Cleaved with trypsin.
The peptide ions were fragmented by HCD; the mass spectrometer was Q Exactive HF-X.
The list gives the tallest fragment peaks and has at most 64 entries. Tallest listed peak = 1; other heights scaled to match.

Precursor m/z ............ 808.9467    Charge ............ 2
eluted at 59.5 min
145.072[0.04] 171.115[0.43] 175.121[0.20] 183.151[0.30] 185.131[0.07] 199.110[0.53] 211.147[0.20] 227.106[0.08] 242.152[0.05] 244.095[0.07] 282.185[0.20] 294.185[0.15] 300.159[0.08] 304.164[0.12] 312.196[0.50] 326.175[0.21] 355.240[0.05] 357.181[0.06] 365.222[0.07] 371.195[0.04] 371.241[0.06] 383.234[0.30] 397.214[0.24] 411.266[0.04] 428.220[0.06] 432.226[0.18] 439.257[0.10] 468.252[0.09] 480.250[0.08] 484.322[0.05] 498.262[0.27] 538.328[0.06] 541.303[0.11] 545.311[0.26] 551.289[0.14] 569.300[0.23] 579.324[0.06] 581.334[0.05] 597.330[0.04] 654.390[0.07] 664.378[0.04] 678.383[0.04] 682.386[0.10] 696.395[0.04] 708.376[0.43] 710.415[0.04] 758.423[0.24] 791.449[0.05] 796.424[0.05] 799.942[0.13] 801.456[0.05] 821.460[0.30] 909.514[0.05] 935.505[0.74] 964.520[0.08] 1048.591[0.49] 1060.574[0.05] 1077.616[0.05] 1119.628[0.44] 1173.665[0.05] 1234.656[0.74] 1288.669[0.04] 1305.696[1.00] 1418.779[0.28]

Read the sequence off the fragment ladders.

Charge 2+ and m/z 808.9467 put the neutral mass of the precursor at 1615.879 Da.

y-ion series, C-terminus onward, starting at 19.018 (water plus a proton):
y1 175.121: +156.103 = R
y2 304.164: +129.043 = E
y3 432.226: +128.062 = Q
y4 545.311: +113.085 = L/I
y5 708.376: +163.065 = Y
y6 821.460: +113.084 = L/I
y7 935.505: +114.045 = N
y8 1048.591: +113.086 = L/I
y9 1119.628: +71.037 = A
y10 1234.656: +115.028 = D
y11 1305.696: +71.040 = A
y12 1418.779: +113.083 = L/I
Gap between the last y ion and the whole peptide (MH+): 198.11 = possibly P + T

b ladder (N-terminus first), start = proton (1.007):
b2 199.110: +198.103 = possibly P + T
b3 312.196: +113.086 = L/I
b4 383.234: +71.038 = A
b5 498.262: +115.028 = D
b6 569.300: +71.038 = A
b7 682.386: +113.086 = L/I
b8 796.424: +114.038 = N
b9 909.514: +113.090 = L/I

Putting the steps together: (198.103 Da)LADALNLYLQER. This is not a full sequence. L stands for leucine or isoleucine, which have the same mass.

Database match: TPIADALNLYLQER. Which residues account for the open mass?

198.103: TP, 198.100 by calculation
The peptide's calculated mass is 1615.857 Da.

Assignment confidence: 99%
Peaks accounted for:
1305.70: y11
935.51: y7
1234.66: y10
199.11: b2
312.20: b3
1048.59: y8
1119.63: y9
708.38: y5
171.12: a2
383.23: b4
821.46: y6
183.15: internal-PI-CO
1418.78: y12
498.26: b5
545.31: y4
397.21: internal-PIAD
758.42: y13^2
569.30: b6
175.12: y1
211.15: internal-PI
282.19: internal-PIA
432.23: y3
294.19: b3-H2O
551.29: b6-H2O
799.94: p-H2O^2
304.16: y2
541.30: a6
682.39: b7
468.25: y7^2
480.25: b5-H2O
300.16: internal-IAD
365.22: b4-H2O
654.39: a7
185.13: internal-IA
581.33: internal-PIADAL
909.51: b9
355.24: a4
796.42: b8
242.15: internal-LQ
1288.67: y11-NH3
664.38: b7-H2O
371.20: internal-LQE